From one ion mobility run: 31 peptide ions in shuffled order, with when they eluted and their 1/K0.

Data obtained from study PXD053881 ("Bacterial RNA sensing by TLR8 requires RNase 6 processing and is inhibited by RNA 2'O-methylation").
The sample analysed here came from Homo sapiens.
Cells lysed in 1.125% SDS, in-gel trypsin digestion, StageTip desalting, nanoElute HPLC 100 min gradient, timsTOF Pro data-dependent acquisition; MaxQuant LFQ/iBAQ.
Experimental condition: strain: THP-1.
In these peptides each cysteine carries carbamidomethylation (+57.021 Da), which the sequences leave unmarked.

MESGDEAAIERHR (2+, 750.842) RT 21.3 min; 1/K0 = 0.999
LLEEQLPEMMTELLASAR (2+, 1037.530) RT 94.4 min; 1/K0 = 1.174
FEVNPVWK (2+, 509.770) RT 54.7 min; 1/K0 = 0.825
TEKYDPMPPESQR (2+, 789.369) RT 17.4 min; 1/K0 = 1.024
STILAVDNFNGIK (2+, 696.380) RT 66.0 min; 1/K0 = 0.975
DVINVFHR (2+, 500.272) RT 40.8 min; 1/K0 = 0.830
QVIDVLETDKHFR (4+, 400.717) RT 44.5 min; 1/K0 = 0.734
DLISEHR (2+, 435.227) RT 11.8 min; 1/K0 = 0.783
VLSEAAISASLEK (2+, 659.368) RT 53.0 min; 1/K0 = 0.942
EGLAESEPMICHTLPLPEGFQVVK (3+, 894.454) RT 81.9 min; 1/K0 = 0.959
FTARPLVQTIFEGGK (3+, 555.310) RT 67.6 min; 1/K0 = 0.781
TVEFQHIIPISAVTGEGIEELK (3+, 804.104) RT 82.9 min; 1/K0 = 0.946
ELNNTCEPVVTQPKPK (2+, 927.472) RT 20.9 min; 1/K0 = 1.116
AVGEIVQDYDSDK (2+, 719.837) RT 37.4 min; 1/K0 = 0.971
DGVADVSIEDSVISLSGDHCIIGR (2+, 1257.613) RT 83.2 min; 1/K0 = 1.350
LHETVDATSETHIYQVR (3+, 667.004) RT 32.2 min; 1/K0 = 0.965
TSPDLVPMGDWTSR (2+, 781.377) RT 68.3 min; 1/K0 = 1.012
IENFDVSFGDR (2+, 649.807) RT 58.5 min; 1/K0 = 0.918
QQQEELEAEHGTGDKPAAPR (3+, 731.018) RT 12.0 min; 1/K0 = 0.929
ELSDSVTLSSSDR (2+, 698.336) RT 32.1 min; 1/K0 = 0.971
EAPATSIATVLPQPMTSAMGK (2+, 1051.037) RT 76.7 min; 1/K0 = 1.189
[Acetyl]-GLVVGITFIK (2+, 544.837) RT 84.8 min; 1/K0 = 0.865
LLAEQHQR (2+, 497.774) RT 5.7 min; 1/K0 = 0.833
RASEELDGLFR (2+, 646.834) RT 45.1 min; 1/K0 = 0.937
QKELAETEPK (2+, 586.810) RT 6.8 min; 1/K0 = 0.925
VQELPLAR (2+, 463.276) RT 30.3 min; 1/K0 = 0.809
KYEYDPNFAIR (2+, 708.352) RT 42.7 min; 1/K0 = 0.988
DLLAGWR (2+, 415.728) RT 61.9 min; 1/K0 = 0.740
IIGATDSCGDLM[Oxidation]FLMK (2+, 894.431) RT 75.3 min; 1/K0 = 1.089
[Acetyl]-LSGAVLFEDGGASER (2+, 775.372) RT 65.0 min; 1/K0 = 1.059
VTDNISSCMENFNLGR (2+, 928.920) RT 66.9 min; 1/K0 = 1.098